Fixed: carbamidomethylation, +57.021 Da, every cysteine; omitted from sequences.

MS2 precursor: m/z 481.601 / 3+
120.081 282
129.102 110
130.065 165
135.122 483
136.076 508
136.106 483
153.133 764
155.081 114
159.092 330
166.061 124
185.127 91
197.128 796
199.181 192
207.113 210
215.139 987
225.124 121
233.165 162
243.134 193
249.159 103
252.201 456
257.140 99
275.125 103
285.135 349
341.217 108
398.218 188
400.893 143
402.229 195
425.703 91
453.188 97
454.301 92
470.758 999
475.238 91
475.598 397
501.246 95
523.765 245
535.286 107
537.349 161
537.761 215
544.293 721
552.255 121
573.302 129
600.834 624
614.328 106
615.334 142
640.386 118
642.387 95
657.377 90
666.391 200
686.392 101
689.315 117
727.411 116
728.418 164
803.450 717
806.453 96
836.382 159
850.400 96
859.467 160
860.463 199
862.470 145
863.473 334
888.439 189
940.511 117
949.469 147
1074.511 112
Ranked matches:
- ELLFHHEWVVK(+6) | 99%
Calculated mass: 1441.7813 Da
Matched intensity: 64%
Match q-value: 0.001
Stretches of unproven order: W8-V9
Annotation:
* 120.081 = immonium F
* 135.122 = y1-H2O
* 136.106 = y1-NH3
* 153.133 = y1
* 159.092 = immonium W
* 215.139 = a2
* 225.124 = b2-H2O
* 243.134 = b2
* 252.201 = y2
* 257.140 = internal FH-CO
* 275.125 = internal HH
* 285.135 = internal FH
* 398.218 = internal LFH
* 400.893 = y9+++
* 402.229 = y6++
* 453.188 = internal HEW
* 470.758 = y7++
* 475.598 = precursor-H2O+++
* 535.286 = y8-H2O++
* 537.349 = y4
* 537.761 = b8-H2O++
* 544.293 = y8++
* 552.255 = internal HEWV
* 600.834 = y9++
* 657.377 = y10++
* 666.391 = y5
* 803.450 = y6
* 888.439 = b7-H2O
* 940.511 = y7
* 1074.511 = b8-H2O

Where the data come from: Sample species: Homo sapiens. Sample conditions: material: kidney cells; treatment: proteasome inhibitor MG132; dose: 1 mM; time: 16 hours; medium: SILAC DMEM with 10% dialyzed fetal bovine serum; extract: K-ε-GG ubiquitin remnant peptide enrichment; method: SILAC (heavy Arg10/Lys6 vs light), Orbitrap Elite; silac mix: ASB11 overexpression (heavy) vs empty vector (light). Digestion enzyme: trypsin. How were the ions fragmented? By HCD.